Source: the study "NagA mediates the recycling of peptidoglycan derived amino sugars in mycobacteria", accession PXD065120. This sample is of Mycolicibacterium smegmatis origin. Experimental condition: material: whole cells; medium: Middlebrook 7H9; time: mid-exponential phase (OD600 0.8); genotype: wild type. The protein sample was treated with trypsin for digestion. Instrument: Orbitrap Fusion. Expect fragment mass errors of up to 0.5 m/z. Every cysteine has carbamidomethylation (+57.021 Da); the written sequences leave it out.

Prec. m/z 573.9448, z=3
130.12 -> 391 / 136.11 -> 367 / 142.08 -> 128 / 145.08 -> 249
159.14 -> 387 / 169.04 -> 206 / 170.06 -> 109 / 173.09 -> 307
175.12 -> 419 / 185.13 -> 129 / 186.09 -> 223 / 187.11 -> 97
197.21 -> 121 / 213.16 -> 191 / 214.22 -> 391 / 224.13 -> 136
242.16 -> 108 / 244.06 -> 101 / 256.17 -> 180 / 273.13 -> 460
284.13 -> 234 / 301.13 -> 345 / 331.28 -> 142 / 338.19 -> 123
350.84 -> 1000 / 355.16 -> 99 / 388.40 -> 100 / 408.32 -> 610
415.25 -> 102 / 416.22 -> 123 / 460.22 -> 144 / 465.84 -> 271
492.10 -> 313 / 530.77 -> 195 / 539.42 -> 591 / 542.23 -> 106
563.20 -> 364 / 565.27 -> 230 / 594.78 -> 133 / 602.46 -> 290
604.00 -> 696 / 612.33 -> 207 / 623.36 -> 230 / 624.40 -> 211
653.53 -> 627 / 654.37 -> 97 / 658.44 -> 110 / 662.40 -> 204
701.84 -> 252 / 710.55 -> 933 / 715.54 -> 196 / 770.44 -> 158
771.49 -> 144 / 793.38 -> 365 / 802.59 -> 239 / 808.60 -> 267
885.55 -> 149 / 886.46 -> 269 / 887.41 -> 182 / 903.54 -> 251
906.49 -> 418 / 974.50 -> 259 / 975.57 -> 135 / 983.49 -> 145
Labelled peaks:
| m/z | ion |
|---|---|
| 175.12 | y(1) +R |
| 331.28 | y(2) +R |
| 388.40 | y(3) +G |
| 350.84 | y(7)++ |
| 408.32 | y(8)++ +D |
| 465.84 | y(9)++ +D |
| 539.42 | y(10)++ +F |
| 604.00 | y(11)++ +E |
| 653.53 | y(12)++ +V |
| 710.55 | y(13)++ +N |
| 301.13 | b(2) +NW |
| 415.25 | b(3) +N |
| 612.33 | y(6)-NH3 |
| 284.13 | b(2)-NH3 |
| 273.13 | a(2) |
| 159.14 | imm W |
Likeliest peptide: NWNVEFDDAGAIGRR - very high
Mods: none; Formula: C74H110N24O24; Calculated monoisotopic mass: 1718.8125 Da; Share of listed intensity explained: 42%; Backbone bonds with an ion: 10 of 14; Protein: Glycine--tRNA ligase (glyS, A0R0R9); Residues the ladder does not order: N1-W2, A9-I12